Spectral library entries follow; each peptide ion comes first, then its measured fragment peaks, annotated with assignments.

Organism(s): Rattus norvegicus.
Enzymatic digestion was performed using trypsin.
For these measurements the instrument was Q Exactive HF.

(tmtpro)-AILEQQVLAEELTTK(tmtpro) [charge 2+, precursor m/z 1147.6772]
138.055 2
230.170 10
232.177 2
233.180 4
305.214 8 whole tag
348.257 5 a1+
376.252 29 b1+
388.288 3
451.320 20 y1+
461.341 4 a2+
489.336 31 b2+
552.368 19 y2+
574.425 2 a3+
598.319 2
602.420 23 b3+
653.415 25 y3+
703.467 3 a4+
731.462 31 b4+
748.489 4 y4-H2O+
766.499 17 y4+
831.525 3 a5+
859.521 23 b5+
876.547 6
877.531 3 y5-H2O+
895.542 16 y5+
938.494 2
943.589 2
959.585 5 a6+
987.579 42 b6+
1006.575 4 y6-H2O+
1024.585 20 y6+
1051.588 2
1058.653 3 a7+
1077.616 2 y7-H2O+
1086.648 46 b7+
1095.623 29 y7+
1116.655 2
1129.670 2
1190.697 2 y8-H2O+
1199.732 30 b8+
1208.706 28 y8+
1270.770 18 b9+
1307.775 13 y9+
1399.812 12 b10+
1418.807 2 y10-NH3+
1435.834 9 y10+
1528.855 11 b11+
1546.866 3 y11-NH3+
1563.891 7 y11+
1641.939 7 b12+
1692.935 7 y12+
1724.973 2 b13-H2O+
1742.985 3 b13+
1806.019 6 y13+
1919.105 3 y14+
1989.137 3
2033.001 2
2115.191 2
2120.205 4
2133.209 11
2137.223 21
2249.322 2
2276.328 16
2293.344 100
Reliability: 99%

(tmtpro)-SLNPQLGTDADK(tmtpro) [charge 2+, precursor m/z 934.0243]
110.071 17
138.055 14
168.066 4
195.088 4
204.087 5
226.119 4 int(PQ)
230.170 17
232.177 3
233.180 6
296.099 7
305.215 16 whole tag
323.225 8
365.121 4
383.132 6
388.288 7
392.247 22 b1+
451.320 43 y1+
477.336 5 a2+
505.331 16 b2+
528.184 4
543.232 4
564.403 6
566.347 8 y2+
591.379 10 a3+
619.374 58 b3+
637.384 20 y3+
693.448 8
716.427 4 b4+
752.412 9 y4+
792.516 6
798.363 4
816.487 8 a5+
844.485 22 b5+
853.458 7 y5+
864.555 4
910.480 33 y6+
929.574 4 a6+
957.570 17 b6+
1014.591 5 b7+
1023.566 20 y7+
1063.635 4
1083.581 11
1088.540 5
1092.557 10
1151.624 4 y8+
1193.677 3
1213.642 6 b9-NH3+
1225.709 3
1230.666 16 b9+
1239.703 19
1248.677 55 y9+
1354.754 4
1362.720 9 y10+
1416.738 9 b11+
1475.804 4 y11+
1688.908 5
1692.911 6
1694.928 5
1706.934 22
1707.782 8
1708.915 17
1711.952 27
1850.033 19
1867.054 100 precursor+
Reliability: 99%

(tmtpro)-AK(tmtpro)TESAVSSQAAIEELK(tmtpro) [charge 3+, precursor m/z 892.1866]
138.055 9
204.087 5
230.170 23
233.180 6
305.215 13 whole tag
323.225 8
388.288 6
451.320 48 y1+
564.404 29 y2+
693.447 28 y3+
734.932 5
804.480 9 y4-H2O+
807.556 6
822.490 59 y4+
847.484 8
935.573 34 y5+
936.436 13
1006.612 31 y6+
1038.645 17 b4+
1077.650 21 y7+
1125.677 13 b5+
1138.494 5
1139.662 8
1168.718 9 a6+
1196.714 53 b6+
1205.709 5 y8+
1267.789 9 a7+
1292.738 8 y9+
1295.783 60 b7+
1353.825 8
1364.803 8 b8-H2O+
1379.772 13 y10+
1382.813 35 b8+
1451.837 24 b9-H2O+
1469.848 20 b9+
1486.873 20
1512.823 8
1569.910 21 a10+
1579.895 31 b10-H2O+
1583.859 6
1597.905 62 b10+
1621.773 20
1626.787 38
1640.953 9 a11+
1650.927 8 b11-H2O+
1668.942 100 b11+
1711.983 5 a12+
1721.961 6 b12-H2O+
1739.980 85 b12+
1782.912 96
1853.064 18 b13+
1981.103 13
2111.149 10 b15+
2444.382 5
2500.411 14
2513.414 22
2518.431 62
2656.527 9
2673.542 32
3179.849 10
3188.876 16
3339.980 15
3345.001 35
3408.997 18
Reliability: 99%

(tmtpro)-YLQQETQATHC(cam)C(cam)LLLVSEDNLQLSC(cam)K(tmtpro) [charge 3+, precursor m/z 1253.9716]
110.071 12 imm(H)
138.055 13
168.066 5
204.087 10
230.170 7
305.215 6 whole tag
440.283 4 a1+
451.320 16 y1+
468.278 13 b1+
581.362 11 b2+
611.351 17 y2+
698.383 43 y3+
709.421 13 b3+
811.467 29 y4+
837.479 10 b4+
922.500 6 y5-NH3+
939.526 19 y5+
966.522 16 b5+
1052.609 9 y6+
1066.571 7
1166.660 13 y7+
1195.628 12 b7+
1266.667 21 b8+
1281.681 10 y8+
1349.703 6 b9-H2O+
1367.715 17 b9+
1410.724 5 y9+
1411.193 4 b21++
1476.779 5 a10+
1480.733 5 y10-NH3+
1486.759 6 b10-H2O+
1497.756 37 y10+
1504.774 17 b10+
1521.797 4
1596.823 17 y11+
1636.809 15 a11+
1664.802 24 b11+
1709.908 12 y12+
1733.824 19
1796.839 20 a12+
1806.814 5 b12-H2O+
1822.995 4 y13+
1824.834 54 b12+
1846.907 19
1909.924 28 a13+
1919.897 7 b13-H2O+
1937.918 80 b13+
2005.992 5
2023.008 20 a14+
2032.985 9 b14-H2O+
2051.002 100 b14+
2136.095 10 a15+
2147.072 4 b15-NH3+
2164.087 53 b15+
2263.157 21 b16+
2594.261 9 b19+
2708.299 11 b20+
2793.391 4
2948.434 7
3580.757 4
3598.763 11
3603.769 11
3740.878 11
3758.915 23
Reliability: 99%